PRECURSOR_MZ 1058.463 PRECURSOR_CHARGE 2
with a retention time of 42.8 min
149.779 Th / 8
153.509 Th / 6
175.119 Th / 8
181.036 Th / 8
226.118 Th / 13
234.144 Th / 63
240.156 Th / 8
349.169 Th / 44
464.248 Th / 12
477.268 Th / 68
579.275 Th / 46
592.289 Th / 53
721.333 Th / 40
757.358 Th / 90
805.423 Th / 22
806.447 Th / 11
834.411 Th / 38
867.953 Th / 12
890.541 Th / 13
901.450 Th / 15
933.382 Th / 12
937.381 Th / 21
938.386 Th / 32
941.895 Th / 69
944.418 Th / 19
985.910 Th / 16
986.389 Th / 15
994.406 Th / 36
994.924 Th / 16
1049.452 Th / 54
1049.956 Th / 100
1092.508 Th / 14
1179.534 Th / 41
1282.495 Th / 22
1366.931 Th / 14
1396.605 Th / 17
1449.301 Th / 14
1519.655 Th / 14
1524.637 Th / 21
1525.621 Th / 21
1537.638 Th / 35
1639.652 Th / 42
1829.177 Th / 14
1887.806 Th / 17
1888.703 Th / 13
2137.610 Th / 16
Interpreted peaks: 234.14 y2 | 349.17 y3 | 464.25 b4 | 477.27 y4 | 579.28 b5 | 592.29 y5 | 721.33 y6 | 834.41 y7 | 933.38 b16-NH3²⁺ | 937.38 b8 | 941.90 b16²⁺ | 985.91 y17-NH3²⁺ | 994.41 y17²⁺ | 1049.45 parent-H2O²⁺ | 1049.96 parent-NH3²⁺ | 1092.51 y9 | 1179.53 y10 | 1282.50 b11 | 1519.66 y13-H2O | 1524.64 b13 | 1537.64 y13 | 1639.65 b14
Likeliest peptide: KTSFDENDSEELEDKDSK
Estimated confidence: 99%
PTMs: none; Chemical formula: C86H134N22O40; Theoretical neutral mass: 2114.9128 Da; Share of listed intensity explained: 67%; Bonds covered: 11 of 17

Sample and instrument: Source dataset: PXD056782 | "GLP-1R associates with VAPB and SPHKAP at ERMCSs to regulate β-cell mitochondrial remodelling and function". The sample derives from Rattus norvegicus. The protease here was trypsin. Acquisition: HCD on Q Exactive.